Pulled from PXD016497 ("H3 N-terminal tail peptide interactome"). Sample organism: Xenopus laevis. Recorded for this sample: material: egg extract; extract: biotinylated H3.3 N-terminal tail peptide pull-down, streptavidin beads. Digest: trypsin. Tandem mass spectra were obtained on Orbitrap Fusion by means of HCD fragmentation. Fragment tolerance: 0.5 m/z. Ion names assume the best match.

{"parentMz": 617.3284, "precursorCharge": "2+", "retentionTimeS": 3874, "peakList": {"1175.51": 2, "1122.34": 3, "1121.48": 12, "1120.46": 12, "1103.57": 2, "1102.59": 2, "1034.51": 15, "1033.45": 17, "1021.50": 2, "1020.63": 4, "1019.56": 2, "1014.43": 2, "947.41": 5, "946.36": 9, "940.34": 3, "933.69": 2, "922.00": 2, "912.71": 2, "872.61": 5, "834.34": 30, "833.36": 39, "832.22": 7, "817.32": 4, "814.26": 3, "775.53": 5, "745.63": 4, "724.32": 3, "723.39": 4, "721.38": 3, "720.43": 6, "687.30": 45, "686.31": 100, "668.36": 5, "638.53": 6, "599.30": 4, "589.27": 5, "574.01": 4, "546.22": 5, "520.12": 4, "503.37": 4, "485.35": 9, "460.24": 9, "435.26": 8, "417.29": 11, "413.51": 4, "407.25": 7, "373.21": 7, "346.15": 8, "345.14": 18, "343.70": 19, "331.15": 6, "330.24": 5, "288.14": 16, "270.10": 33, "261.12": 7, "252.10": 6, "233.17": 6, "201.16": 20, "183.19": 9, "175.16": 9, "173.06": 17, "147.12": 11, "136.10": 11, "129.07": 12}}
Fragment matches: 173.06 a2+; 175.16 y1+; 183.19 b2-H2O+; 201.16 b2+; 270.10 b3-H2O+; 288.14 b3+; 343.70 y6++; 345.14 y3+; 373.21 a4+; 417.29 y7++; 460.24 y4+; 589.27 y5+; 668.36 y6-H2O+; 686.31 y6+; 687.30 y6+ isotope; 833.36 y7+; 946.36 y8+; 947.41 y8+ isotope; 1033.45 y9+; 1102.59 y10-H2O+; 1120.46 y10+
Peptide: ISSLFPEDLGR
Estimated probability: 99%
Modified residues: none; Chemical formula: C55H88N14O18; Precursor error: +1.7 ppm; Backbone bonds with an ion: 9 of 10; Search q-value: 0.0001; Source protein: Alpha-1,4 glucan phosphorylase (pygl.L, A0A974C865); Position in protein: 415-425; Species: Xenopus laevis; Observed mass: 1232.642 Da